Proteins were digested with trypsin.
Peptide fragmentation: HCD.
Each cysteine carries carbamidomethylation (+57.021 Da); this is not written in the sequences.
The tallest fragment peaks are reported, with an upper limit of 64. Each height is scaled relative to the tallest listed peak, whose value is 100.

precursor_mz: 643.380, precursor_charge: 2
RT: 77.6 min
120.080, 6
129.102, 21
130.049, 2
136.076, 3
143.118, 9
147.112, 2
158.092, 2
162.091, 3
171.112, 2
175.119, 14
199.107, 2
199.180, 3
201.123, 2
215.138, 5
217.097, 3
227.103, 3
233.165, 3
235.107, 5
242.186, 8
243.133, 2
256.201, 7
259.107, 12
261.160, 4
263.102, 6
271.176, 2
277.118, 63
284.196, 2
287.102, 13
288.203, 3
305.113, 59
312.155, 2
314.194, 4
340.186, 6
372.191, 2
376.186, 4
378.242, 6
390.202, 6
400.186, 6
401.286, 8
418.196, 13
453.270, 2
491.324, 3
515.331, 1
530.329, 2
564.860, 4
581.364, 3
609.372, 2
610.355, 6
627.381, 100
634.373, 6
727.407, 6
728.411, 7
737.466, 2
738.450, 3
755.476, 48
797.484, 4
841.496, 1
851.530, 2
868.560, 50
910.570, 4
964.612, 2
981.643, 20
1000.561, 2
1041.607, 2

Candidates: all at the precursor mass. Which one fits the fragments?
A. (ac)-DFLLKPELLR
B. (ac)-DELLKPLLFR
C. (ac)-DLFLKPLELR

(ac)-DFLLKPELLR (A).

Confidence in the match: 99%
Peak assignments:
- immonium F, 120.080
- a1, 130.049
- y1-NH3, 158.092
- y1, 175.119
- internal PE-CO, 199.107
- internal EL-CO, 215.138
- internal PE, 227.103
- internal FL-CO, 233.165
- internal LK, 242.186
- internal EL, 243.133
- internal FL, 261.160
- y2-NH3, 271.176
- a2, 277.118
- b2-H2O, 287.102
- y2, 288.203
- b2, 305.113
- y5^2, 314.194
- internal PEL, 340.186
- y6^2, 378.242
- a3, 390.202
- b3-H2O, 400.186
- y3, 401.286
- b3, 418.196
- internal PELL, 453.270
- y8^2, 491.324
- y4, 530.329
- y9^2, 564.860
- y5-H2O, 609.372
- y5-NH3, 610.355
- y5, 627.381
- p-H2O^2, 634.373
- y6-H2O, 737.466
- y6-NH3, 738.450
- y6, 755.476
- y7-NH3, 851.530
- y7, 868.560
- y8-NH3, 964.612
- y8, 981.643